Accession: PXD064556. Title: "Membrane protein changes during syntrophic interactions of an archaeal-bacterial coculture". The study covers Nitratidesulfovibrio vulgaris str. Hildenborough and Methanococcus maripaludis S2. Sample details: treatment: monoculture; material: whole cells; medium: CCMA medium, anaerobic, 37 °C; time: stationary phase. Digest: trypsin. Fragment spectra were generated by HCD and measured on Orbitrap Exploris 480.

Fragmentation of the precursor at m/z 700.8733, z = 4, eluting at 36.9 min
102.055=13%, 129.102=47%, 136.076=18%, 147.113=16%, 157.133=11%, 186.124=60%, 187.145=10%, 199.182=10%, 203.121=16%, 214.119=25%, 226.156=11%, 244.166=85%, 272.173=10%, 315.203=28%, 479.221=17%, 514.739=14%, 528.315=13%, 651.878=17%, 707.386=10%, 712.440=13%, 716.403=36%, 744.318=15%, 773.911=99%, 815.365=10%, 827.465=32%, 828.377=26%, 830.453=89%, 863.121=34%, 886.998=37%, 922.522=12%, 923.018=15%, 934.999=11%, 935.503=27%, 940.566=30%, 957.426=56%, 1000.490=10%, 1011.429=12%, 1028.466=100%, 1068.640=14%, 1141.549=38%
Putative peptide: NVLRDDDEALLDESFKIDALNVAPK, 0.45 / NVLRDDDEAILDESFKIDALNVAPK, 0.45
Leucine and isoleucine cannot be told apart here.
Observed mass: 2799.464 Da
Annotation for the leading candidate: immonium E = 102.055, y1-H2O = 129.102, y1 = 147.113, a2 = 186.124, b2 = 214.119, y2-H2O = 226.156, y2 = 244.166, y3 = 315.203, b8^2+ = 479.221, b9^2+ = 514.739, y5 = 528.315, y12^2+ = 651.878, y13-H2O^2+ = 707.386, y7 = 712.440, y13^2+ = 716.403, y14^2+ = 773.911, y8 = 827.465, b7 = 828.377, y15^2+ = 830.453, y23^3+ = 863.121, y16^2+ = 886.998, y17^2+ = 922.522, y17^2+ 13C = 923.018, b8 = 957.426, b9-NH3 = 1011.429, b9 = 1028.466, y10 = 1068.640, b10 = 1141.549